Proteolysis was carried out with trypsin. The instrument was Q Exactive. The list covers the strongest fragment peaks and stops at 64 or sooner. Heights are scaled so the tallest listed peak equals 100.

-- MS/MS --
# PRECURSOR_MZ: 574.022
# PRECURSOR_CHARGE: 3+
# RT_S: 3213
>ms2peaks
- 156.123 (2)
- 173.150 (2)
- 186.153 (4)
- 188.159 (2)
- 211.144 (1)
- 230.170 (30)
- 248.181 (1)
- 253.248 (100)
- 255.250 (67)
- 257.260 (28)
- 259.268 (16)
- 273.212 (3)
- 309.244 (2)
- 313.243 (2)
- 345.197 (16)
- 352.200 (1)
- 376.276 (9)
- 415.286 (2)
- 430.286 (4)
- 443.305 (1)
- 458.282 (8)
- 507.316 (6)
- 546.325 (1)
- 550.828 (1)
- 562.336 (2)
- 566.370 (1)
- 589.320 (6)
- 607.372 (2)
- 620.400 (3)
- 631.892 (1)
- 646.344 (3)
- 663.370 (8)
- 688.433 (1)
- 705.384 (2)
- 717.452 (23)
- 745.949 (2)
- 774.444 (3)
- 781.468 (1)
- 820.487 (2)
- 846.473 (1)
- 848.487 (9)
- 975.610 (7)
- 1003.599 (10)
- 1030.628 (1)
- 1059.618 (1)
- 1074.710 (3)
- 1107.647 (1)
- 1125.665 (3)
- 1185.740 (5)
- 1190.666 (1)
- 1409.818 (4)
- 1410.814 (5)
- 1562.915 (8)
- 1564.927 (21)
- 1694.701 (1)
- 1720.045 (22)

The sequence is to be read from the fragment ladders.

Precursor at m/z 574.022 and 3+, hence neutral mass 1719.044 Da.

With water plus a proton (19.018) as the starting point, the y ladder from the C-terminus reads:
y1 376.276: +357.258 = K(+229.16)
y2 507.316: +131.040 = M
y3 620.400: +113.084 = L/I
y4 717.452: +97.052 = P
y5 1074.710: +357.258 = K(+229.16)
From the final y ion to the whole peptide (MH+): 645.34 = a gap (residues unknown)

The b series goes from the N-terminus, and its starting value is a proton (1.007):
b1 345.197: +344.190 = D with the terminal +229.16
b2 458.282: +113.085 = L/I
b3 589.320: +131.038 = M
b4 646.344: +57.024 = G
b5 1003.599: +357.255 = K(+229.16)

(+229.16)-DLMGK(+229.16)PLMK(+229.16) matches; calculated mass 1719.040 Da. Caveat: nothing in these steps tells L from I.

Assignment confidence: 99%
Marked peaks: 230.170 (tag ion) | 345.197 (b1) | 376.276 (y1) | 430.286 (a2) | 458.282 (b2) | 507.316 (y2) | 546.325 (internal MGK(+229.16)) | 550.828 (b6(2+)) | 566.370 (y6(2+)) | 589.320 (b3) | 607.372 (b7(2+)) | 620.400 (y3) | 631.892 (y7(2+)) | 646.344 (b4) | 688.433 (y8(2+)) | 717.452 (y4) | 975.610 (a5) | 1003.599 (b5) | 1074.710 (y5) | 1720.045 (precursor)